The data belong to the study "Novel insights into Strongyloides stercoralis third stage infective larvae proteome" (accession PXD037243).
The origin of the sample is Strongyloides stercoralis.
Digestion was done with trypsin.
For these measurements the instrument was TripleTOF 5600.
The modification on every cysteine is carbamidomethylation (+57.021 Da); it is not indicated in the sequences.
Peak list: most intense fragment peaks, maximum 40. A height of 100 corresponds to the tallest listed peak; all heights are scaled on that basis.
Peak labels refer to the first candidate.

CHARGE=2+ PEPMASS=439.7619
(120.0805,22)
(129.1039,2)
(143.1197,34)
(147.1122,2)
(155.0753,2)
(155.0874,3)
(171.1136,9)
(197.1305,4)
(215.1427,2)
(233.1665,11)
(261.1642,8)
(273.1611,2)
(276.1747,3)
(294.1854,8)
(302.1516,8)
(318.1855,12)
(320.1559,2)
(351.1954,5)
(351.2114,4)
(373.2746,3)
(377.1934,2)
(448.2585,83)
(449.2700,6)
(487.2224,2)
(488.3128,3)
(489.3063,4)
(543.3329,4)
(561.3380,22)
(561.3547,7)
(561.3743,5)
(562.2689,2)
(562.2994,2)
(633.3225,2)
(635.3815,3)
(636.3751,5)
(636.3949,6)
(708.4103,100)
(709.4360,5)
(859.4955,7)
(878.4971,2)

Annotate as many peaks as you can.
- 147.1122: y1 +K
- 294.1854: y2 +F
- 448.2585: y4 +PG
- 561.3380: y5 +L
- 708.4103: y6 +F
- 171.1136: b2 +GL
- 318.1855: b3 +F
- 129.1039: y1-H2O
- 143.1197: a2
- 302.1516: int. PGF
- 120.0805: Imm-F

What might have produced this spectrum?
GLFLPGFK
Reliability: confident, 99%

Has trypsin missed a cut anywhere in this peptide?
There are none.

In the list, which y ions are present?
y1, y2, y4, y5 and y6.

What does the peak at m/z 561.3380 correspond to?
The peak at m/z 561.3380 belongs to y5, i.e. the last 5 residues (LPGFK), charge 1+.

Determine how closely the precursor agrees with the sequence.
Referenced to the computed m/z of 439.7604, the error is +3.5 ppm.